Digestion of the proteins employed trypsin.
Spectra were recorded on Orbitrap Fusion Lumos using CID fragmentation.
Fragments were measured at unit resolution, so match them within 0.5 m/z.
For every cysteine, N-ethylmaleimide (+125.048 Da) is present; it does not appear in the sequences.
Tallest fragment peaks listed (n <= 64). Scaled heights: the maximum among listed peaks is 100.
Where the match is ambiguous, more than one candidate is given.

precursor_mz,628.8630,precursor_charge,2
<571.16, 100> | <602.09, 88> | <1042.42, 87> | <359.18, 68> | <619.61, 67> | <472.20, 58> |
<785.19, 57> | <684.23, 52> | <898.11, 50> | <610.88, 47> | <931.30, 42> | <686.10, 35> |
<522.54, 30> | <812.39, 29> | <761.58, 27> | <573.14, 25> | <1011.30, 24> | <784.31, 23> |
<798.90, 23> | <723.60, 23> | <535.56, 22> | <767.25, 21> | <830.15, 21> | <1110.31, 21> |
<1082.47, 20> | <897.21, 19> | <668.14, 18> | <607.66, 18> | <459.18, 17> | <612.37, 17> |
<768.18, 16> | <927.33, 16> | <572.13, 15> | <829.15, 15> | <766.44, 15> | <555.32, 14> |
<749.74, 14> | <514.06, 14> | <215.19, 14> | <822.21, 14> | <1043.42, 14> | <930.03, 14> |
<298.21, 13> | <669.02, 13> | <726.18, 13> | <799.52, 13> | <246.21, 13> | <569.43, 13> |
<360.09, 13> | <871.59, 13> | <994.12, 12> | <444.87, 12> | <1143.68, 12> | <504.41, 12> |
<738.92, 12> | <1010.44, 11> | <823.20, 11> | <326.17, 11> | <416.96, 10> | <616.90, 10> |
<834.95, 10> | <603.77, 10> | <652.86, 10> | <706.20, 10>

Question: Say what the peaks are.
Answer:
  246.21 y2 +AR
  359.18 y3 +L
  472.20 y4 +I
  571.16 y5 +V
  684.23 y6 +I
  812.39 y7 +Q
  927.33 y8 +D
  1042.42 y9 +D
  215.19 b2 +LT
  444.87 b4 +DD
  573.14 b5 +Q
  686.10 b6 +I
  785.19 b7 +V
  898.11 b8 +I
  1011.30 b9 +L
  1082.47 b10 +A
  668.14 b6-H2O
  767.25 b7-H2O
  416.96 a4
  619.61 parent-H2O++
  360.09 y3 isotope
  572.13 y5 isotope
  1043.42 y9 isotope

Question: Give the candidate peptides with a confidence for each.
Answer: LTDDQIVILAR
Match confidence: 0.99

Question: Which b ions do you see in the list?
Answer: b2, b4, b5, b6, b7, b8, b9 and b10.